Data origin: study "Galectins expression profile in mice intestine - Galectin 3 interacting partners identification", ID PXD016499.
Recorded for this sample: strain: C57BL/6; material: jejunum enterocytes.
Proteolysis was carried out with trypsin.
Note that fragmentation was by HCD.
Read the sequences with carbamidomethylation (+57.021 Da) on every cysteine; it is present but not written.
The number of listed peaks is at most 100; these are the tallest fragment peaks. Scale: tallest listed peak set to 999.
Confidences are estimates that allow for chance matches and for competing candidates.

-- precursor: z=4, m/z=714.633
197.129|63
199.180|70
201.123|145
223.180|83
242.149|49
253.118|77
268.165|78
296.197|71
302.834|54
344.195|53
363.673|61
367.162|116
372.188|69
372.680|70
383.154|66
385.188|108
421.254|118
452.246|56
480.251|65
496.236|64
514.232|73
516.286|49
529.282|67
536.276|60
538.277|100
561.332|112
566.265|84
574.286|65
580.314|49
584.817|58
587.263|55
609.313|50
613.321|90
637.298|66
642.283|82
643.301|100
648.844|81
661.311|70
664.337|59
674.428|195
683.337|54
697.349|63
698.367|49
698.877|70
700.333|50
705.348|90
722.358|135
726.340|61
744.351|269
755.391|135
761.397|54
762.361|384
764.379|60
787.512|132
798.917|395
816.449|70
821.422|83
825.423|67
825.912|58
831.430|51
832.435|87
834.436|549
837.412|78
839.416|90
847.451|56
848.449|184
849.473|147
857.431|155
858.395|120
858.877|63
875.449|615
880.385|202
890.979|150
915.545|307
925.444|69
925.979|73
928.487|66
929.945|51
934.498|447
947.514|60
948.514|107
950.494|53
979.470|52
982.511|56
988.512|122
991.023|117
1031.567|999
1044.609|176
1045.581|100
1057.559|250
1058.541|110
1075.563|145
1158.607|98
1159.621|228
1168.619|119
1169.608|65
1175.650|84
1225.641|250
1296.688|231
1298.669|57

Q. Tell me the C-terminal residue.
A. R, that is, arginine.

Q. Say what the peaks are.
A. 421.25 [y3 +FVR], 536.28 [y4 +D], 722.36 [y5 +W], 821.42 [y6 +V], 934.50 [y7 +L], 1031.57 [y8 +P], 516.29 [y8++], 1168.62 [y9 +H], 584.82 [y9++], 1225.64 [y10 +G], 613.32 [y10++], 1296.69 [y11 +A], 648.84 [y11++], 698.37 [y12++ +V], 755.39 [y13++ +N], 798.92 [y14++ +S], 834.44 [y15++ +A], 890.98 [y16++ +I], 991.02 [y18++ +IS], 372.19 [b3 +KQD], 574.29 [b5 +TT], 661.31 [b6 +S], 762.36 [b7 +T], 875.45 [b8 +I], 988.51 [b9 +I], 1075.56 [b10 +S], 538.28 [b10++], 705.35 [y5-NH3], 825.42 [y15-H2O++], 825.91 [y15-NH3++], 925.98 [y17-NH3++], 982.51 [y18-NH3++], 643.30 [b6-H2O], 744.35 [b7-H2O], 372.68 [b7-H2O++], 857.43 [b8-H2O], 1057.56 [b10-H2O], 1058.54 [b10-NH3], 529.28 [b10-H2O++], 344.20 [a3], 847.45 [a8], 201.12 [int(IS)]

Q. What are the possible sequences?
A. KQDTTSTIISIASNVAGHPLVWDFVR
Probability correct: 99%

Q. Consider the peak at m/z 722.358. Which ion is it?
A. That peak, m/z 722.358, is y5: the last 5 residues (WDFVR), charge 1+.

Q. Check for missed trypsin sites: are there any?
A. 1 found, after K1.

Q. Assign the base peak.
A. Peak m/z 1031.567 -> y8: the last 8 residues (PLVWDFVR), charge 1+.